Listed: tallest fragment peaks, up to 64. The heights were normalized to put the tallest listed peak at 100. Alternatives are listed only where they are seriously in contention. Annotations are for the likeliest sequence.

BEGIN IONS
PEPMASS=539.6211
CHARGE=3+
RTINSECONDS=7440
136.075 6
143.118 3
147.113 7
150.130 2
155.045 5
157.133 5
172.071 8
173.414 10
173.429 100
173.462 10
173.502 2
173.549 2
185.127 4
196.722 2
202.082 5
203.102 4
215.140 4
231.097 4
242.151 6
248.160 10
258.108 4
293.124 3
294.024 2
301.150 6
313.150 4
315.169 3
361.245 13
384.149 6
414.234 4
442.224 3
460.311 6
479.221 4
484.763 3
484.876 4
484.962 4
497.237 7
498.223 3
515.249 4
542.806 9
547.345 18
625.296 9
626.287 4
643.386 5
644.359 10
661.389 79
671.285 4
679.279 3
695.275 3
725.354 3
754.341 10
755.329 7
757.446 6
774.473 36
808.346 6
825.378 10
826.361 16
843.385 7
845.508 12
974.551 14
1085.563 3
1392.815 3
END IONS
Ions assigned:
ion	m/z
y1	147.113
y2	248.160
y3	361.245
y4	460.311
y5	547.345
y6	661.389
y7	774.473
y8	845.508
y9	974.551
b2	172.071
b5	515.249
b8	843.385
y6-NH3	644.359
y7-NH3	757.446
y10-H2O²⁺	542.806
b2-NH3	155.045
b4-H2O	384.149
b5-H2O	497.237
b5-NH3	498.223
b6-H2O	625.296
b7-H2O	754.341
b8-H2O	825.378
b8-NH3	826.361
int(AI-CO)	157.133
int(AI)	185.127
int(NS)	202.082
int(TE-CO)	203.102
int(LT)	215.140
int(TE)	231.097
int(LQ)	242.151
int(QE)	258.108
int(NSV)	301.150
int(INS)	315.169
int(INSV)	414.234
Proposed peptides: {"GNTELQEAINSVLTK": 0.99}
Monoisotopic mass: 1615.8417 Da
Share of listed intensity explained: 63%
Neutral mass: 1615.841 Da
Order not shown by the fragments: G1-N2, T3-L5

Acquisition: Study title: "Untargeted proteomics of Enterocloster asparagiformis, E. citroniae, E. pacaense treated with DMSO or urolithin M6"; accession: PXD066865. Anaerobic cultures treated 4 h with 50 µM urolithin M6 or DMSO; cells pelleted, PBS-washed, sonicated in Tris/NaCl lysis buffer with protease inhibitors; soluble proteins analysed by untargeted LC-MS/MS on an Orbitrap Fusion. Conditions of this sample: material: cell lysate; treatment: vehicle (DMSO); time: 4 h. Proteolysis: trypsin. Tandem mass spectra were obtained on Orbitrap Fusion.